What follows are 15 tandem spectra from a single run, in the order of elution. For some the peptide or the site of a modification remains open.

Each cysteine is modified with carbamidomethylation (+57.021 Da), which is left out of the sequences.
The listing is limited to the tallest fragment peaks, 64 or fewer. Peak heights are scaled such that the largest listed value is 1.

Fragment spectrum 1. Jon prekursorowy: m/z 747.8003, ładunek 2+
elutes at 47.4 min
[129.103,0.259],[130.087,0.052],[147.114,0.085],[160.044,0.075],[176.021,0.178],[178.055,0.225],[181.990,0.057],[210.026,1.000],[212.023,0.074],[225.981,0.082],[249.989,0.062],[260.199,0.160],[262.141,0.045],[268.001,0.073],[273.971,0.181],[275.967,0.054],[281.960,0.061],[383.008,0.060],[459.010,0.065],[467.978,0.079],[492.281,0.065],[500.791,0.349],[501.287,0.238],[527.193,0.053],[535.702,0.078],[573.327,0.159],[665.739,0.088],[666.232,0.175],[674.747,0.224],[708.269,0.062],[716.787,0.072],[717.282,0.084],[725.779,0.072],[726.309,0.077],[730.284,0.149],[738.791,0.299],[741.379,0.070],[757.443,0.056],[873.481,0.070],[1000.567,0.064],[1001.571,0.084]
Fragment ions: no assignments
Peptide: unknown

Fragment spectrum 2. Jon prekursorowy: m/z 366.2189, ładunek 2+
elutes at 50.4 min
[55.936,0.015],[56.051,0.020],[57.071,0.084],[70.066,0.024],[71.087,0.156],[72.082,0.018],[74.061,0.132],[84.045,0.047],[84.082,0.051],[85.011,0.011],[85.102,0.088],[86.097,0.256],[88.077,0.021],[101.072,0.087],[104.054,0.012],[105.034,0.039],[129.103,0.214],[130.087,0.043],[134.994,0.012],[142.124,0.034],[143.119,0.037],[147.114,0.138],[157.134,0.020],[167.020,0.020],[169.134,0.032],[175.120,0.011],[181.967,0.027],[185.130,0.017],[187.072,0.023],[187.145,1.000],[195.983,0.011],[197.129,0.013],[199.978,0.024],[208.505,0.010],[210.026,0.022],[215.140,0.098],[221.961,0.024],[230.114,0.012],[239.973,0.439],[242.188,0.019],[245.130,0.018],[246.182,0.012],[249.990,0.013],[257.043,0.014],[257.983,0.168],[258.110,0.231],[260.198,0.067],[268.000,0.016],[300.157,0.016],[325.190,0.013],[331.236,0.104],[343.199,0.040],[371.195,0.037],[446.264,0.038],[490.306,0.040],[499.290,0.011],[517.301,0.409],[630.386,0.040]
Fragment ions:
147.114	y1 +K
260.198	y2 +L
331.236	y3 +A
446.264	y4 +D
517.301	y5 +A
630.386	y6 +I
215.140	b2 +TI
129.103	y1-H2O
130.087	y1-NH3
242.188	y2-H2O
499.290	y5-H2O
197.129	b2-H2O
74.061	a1
187.145	a2
157.134	IA-CO internal
185.130	IA internal
187.072	AD internal
258.110	ADA internal
300.157	IAD internal
371.195	IADA internal
84.082	K-NH3 immonium
86.097	L/I immonium
Peptide: TIADALK
Confidence: 95%
Lower-ranked matches: none in contention
Elemental formula: C32H58N8O11; Precursor mass error: +1.0 ppm; Matched intensity: 64%; Bond coverage: 6 of 6

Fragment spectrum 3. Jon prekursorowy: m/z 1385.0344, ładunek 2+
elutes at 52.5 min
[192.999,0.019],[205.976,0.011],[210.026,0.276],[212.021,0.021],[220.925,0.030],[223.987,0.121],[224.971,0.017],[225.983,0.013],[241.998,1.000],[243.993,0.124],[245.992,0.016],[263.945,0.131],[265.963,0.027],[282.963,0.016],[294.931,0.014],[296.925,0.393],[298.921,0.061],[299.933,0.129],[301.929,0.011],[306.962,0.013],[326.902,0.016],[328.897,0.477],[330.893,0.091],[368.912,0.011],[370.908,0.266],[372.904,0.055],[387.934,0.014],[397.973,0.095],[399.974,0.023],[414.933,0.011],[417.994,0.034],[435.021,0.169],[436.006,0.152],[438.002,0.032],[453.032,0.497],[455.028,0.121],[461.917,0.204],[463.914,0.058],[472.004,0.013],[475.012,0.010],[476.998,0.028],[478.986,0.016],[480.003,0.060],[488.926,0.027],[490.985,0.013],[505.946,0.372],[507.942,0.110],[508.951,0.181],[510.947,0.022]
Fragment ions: no assignments
Peptide: unassigned

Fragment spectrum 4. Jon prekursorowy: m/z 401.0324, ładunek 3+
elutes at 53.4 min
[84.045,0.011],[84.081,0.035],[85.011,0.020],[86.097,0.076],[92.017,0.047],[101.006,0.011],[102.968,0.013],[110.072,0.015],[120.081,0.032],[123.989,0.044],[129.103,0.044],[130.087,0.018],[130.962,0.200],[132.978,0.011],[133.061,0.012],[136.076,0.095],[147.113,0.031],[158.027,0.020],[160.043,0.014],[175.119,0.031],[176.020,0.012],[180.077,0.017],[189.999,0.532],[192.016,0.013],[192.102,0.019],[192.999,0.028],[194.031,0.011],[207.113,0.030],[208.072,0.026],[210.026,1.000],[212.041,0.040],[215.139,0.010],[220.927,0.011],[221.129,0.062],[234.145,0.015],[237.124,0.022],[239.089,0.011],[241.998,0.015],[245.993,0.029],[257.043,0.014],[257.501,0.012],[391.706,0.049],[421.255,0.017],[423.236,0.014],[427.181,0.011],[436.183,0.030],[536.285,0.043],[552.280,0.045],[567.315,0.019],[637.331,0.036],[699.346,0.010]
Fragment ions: no assignments
Peptide: none found

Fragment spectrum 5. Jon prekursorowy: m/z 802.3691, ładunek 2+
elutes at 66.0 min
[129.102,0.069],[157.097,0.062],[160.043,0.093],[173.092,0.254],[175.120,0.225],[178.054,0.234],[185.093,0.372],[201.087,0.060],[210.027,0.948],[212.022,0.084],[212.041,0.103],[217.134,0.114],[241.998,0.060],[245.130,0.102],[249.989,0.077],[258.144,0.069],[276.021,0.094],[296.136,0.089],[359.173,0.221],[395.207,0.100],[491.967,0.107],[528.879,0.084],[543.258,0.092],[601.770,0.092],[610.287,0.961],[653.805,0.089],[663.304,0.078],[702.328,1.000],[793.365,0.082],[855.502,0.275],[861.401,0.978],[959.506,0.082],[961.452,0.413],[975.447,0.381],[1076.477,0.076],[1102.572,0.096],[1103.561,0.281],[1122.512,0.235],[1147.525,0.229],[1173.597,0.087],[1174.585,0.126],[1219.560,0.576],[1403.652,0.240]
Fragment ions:
175.120	y1 +R
663.304	y5
861.401	y7 +PT
975.447	y8 +N
1122.512	y9 +F
1219.560	y10 +P
610.287	y10²⁺
653.805	y11²⁺ +S
1403.652	y12 +P
702.328	y12²⁺
201.087	b2 +AE
601.770	y10-NH3²⁺
173.092	a2
793.365	precursor-H2O²⁺
157.097	PS-CO internal
185.093	PS internal
217.134	PF-CO internal
245.130	PF internal
359.173	PFN internal
543.258	PSPFN internal
Peptide: AEPSPFNPTTEEER
Confidence: 98%
Lower-ranked matches: none in contention
Elemental formula: C68H102N18O27; Precursor mass error: +4.7 ppm; Matched intensity: 62%; Bond coverage: 8 of 13

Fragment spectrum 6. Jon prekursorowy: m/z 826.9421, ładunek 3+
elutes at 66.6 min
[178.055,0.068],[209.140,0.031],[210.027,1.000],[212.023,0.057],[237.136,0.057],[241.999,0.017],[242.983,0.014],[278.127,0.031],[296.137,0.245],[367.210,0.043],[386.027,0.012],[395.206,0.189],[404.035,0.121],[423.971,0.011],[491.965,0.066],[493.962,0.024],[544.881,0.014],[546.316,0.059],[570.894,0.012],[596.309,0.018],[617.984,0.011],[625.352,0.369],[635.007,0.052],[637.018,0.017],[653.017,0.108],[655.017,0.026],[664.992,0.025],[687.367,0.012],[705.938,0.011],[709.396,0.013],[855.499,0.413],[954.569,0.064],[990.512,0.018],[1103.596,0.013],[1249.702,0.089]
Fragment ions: no assignments
Peptide: none found

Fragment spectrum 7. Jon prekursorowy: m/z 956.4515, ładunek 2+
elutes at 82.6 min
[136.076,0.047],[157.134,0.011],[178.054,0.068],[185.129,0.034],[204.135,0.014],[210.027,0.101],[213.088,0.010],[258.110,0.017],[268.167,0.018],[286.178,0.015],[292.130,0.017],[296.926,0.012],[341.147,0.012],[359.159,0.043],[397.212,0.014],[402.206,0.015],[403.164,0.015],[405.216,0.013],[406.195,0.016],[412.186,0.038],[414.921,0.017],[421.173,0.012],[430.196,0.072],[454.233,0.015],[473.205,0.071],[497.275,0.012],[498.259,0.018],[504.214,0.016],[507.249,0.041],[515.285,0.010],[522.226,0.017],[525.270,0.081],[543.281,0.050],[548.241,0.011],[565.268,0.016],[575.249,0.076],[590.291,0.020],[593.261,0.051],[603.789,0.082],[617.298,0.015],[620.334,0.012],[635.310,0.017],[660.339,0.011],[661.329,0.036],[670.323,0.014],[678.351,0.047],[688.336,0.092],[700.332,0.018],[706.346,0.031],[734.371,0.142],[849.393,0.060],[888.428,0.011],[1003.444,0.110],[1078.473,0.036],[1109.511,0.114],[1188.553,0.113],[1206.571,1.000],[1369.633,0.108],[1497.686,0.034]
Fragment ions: no assignments
Peptide: unassigned

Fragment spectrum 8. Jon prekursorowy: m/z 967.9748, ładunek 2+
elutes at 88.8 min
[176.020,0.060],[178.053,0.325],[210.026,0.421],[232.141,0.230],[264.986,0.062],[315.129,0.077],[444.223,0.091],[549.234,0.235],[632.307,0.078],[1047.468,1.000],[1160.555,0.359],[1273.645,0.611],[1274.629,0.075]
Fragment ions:
232.141	y2 +GR
444.223	y4 +PD
632.307	y6 +TS
1047.468	y10
1160.555	y11 +I
1273.645	y12 +L
549.234	b5
315.129	ANE internal
Peptide: AYANEILIGETQTSPDGR
Confidence: 90%
Lower-ranked matches: none in contention
Elemental formula: C82H131N23O31; Precursor mass error: -1.6 ppm; Matched intensity: 74%; Bond coverage: 7 of 17

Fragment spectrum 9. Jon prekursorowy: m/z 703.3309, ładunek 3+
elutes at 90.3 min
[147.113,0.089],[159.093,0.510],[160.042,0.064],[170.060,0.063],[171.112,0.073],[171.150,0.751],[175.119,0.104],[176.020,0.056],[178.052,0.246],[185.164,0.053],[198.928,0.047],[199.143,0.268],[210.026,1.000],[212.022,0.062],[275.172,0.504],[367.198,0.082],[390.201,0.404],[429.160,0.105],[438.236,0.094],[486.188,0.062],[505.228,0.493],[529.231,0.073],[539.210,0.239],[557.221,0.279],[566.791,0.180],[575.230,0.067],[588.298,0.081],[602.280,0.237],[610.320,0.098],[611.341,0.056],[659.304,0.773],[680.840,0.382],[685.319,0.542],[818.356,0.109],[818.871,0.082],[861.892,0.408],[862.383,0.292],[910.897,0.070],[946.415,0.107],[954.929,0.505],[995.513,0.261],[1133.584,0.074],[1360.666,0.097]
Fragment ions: no assignments
Peptide: none found
Some peaks fit a peptide that may have been co-isolated: VVWSCDPMHGNTITAAGYK/3 at m/z 703.00, with y1 147.113, b2 199.143, y3 367.198, y4 438.236, y6 610.320, y10 995.513, y13 1360.666

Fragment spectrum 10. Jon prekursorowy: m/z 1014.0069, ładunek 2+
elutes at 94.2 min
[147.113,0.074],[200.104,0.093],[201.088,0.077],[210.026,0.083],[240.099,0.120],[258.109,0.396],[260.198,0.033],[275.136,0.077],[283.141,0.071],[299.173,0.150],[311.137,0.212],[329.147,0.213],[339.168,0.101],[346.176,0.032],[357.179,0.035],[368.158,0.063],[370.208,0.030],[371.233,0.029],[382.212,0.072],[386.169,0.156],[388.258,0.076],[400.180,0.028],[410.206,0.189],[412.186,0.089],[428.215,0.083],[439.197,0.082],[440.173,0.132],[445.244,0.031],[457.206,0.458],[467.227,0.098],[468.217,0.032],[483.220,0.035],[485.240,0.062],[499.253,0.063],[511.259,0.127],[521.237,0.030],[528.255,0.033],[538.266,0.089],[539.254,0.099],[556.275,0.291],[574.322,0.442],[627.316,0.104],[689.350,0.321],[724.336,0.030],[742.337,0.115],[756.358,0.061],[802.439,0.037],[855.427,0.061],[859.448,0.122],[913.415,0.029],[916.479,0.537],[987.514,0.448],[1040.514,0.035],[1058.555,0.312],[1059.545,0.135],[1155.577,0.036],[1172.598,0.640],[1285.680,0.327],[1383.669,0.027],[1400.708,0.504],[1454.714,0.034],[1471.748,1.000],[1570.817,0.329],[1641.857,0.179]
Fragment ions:
147.113	y1 +K
260.198	y2 +I
388.258	y3 +Q
574.322	y5 +GE
258.109	b3 +GAE
386.169	b4 +Q
457.206	b5 +A
556.275	b6 +V
627.316	b7 +A
742.337	b8 +D
855.427	b9 +I
1040.514	b11 +NA
371.233	y3-NH3
240.099	b3-H2O
368.158	b4-H2O
439.197	b5-H2O
538.266	b6-H2O
539.254	b6-NH3
724.336	b8-H2O
200.104	AAG internal
299.173	QAV internal
311.137	AEQ-H2O internal
329.147	AEQ internal
357.179	AVAD internal
370.208	QAVA internal
428.215	EQAV internal
Peptide: GAEQAVADINAAGGINGEQIK picked at isotope +1
Confidence: 90%
Lower-ranked matches: none in contention
Elemental formula: C84H140N26O32; Matched intensity: 35%; Bond coverage: 12 of 20

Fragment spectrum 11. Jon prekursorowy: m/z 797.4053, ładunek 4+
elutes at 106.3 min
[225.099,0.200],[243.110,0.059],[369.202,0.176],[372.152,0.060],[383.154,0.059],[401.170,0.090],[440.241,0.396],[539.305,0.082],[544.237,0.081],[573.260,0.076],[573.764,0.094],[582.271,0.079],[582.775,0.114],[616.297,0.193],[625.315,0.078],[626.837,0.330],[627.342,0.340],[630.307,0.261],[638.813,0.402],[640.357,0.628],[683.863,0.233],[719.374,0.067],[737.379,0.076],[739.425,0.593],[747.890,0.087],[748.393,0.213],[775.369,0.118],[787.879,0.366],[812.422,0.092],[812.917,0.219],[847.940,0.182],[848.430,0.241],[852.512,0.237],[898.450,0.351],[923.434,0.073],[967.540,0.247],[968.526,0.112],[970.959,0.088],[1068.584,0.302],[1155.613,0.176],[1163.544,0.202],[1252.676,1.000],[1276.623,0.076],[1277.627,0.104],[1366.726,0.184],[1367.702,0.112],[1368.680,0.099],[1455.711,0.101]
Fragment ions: no assignments
Peptide: not identified

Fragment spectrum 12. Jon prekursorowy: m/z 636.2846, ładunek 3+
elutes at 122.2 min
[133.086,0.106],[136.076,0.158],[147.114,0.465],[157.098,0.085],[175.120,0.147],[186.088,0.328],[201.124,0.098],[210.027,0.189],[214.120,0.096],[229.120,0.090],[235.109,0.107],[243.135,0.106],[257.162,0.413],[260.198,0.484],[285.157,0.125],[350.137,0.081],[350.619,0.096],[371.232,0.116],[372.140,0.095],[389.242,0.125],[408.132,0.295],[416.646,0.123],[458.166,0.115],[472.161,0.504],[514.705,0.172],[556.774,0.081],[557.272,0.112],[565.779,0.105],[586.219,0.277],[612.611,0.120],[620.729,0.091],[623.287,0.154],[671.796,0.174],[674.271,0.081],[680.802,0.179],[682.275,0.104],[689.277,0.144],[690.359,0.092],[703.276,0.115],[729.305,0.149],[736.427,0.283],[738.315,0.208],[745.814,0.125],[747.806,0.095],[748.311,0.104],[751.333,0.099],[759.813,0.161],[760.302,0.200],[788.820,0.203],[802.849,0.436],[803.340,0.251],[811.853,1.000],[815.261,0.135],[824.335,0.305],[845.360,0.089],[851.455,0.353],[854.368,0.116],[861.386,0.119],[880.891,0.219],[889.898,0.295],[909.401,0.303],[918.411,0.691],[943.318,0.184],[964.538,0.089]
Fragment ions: no assignments
Peptide: none found

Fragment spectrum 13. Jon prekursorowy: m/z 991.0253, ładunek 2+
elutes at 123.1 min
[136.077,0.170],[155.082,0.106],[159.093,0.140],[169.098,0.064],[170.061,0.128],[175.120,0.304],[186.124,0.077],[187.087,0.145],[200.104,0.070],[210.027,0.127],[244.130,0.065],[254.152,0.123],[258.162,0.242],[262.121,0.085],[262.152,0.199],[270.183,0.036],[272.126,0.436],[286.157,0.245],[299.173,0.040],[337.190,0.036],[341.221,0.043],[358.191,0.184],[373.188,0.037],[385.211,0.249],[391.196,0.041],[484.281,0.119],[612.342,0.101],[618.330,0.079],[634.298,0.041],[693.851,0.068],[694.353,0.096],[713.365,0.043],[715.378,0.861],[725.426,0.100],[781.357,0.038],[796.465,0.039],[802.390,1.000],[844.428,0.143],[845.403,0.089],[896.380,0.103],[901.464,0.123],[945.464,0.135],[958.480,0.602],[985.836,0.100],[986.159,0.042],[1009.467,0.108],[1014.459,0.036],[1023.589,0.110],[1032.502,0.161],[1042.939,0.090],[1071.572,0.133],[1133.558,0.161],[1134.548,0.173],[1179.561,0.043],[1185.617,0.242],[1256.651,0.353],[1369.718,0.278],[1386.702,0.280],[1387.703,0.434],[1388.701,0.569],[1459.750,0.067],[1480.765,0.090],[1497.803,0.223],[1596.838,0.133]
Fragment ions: no assignments
Peptide: not identified

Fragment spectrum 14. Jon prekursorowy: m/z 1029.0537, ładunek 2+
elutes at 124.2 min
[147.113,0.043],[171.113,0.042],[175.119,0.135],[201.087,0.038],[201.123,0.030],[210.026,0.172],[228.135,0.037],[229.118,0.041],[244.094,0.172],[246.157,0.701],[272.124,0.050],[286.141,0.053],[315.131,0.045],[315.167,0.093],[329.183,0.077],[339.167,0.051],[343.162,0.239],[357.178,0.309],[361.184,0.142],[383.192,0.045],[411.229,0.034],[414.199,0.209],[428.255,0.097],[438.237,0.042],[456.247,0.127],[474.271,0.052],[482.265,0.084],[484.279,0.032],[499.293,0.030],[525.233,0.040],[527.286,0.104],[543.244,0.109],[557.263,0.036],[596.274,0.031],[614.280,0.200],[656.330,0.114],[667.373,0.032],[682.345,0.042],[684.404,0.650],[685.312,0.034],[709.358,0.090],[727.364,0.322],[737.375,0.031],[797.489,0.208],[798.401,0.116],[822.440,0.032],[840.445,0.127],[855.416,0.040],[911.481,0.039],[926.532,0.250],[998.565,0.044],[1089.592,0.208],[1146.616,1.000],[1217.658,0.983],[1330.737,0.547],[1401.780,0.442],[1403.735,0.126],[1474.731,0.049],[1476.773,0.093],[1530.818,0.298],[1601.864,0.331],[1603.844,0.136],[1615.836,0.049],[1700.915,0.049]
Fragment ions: no assignments
Peptide: unassigned

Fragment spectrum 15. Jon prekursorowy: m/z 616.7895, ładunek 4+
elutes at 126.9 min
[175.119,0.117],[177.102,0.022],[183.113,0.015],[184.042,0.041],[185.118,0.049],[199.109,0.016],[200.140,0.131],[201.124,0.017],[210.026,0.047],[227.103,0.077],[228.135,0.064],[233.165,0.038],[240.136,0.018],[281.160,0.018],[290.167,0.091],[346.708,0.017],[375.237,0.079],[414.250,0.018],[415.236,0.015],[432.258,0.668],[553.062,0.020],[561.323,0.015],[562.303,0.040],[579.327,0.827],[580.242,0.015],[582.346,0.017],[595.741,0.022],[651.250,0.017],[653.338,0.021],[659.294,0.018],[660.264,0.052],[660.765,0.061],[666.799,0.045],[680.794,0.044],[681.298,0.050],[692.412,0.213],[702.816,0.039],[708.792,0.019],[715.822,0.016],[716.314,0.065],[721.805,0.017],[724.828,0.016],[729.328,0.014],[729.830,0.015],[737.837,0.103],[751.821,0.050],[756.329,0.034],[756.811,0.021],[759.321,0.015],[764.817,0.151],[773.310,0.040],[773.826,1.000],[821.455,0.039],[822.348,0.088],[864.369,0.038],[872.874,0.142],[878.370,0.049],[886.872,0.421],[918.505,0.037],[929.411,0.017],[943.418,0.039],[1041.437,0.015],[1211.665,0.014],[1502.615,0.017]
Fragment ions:
175.119	y1 +R
375.237	y3 +TV
432.258	y4 +G
579.327	y5 +F
290.167	y5²⁺
659.294	b12²⁺
943.418	b18²⁺
414.250	y4-H2O
415.236	y4-NH3
562.303	y5-NH3
281.160	y5-H2O²⁺
228.135	GVA internal
Peptide: HM(+15.99)DQDGGVARFSLPEDGGFGTVR
Confidence: 60%
Lower-ranked matches: none in contention

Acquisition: The peptides result from digestion with trypsin. Analysis was carried out on Q Exactive.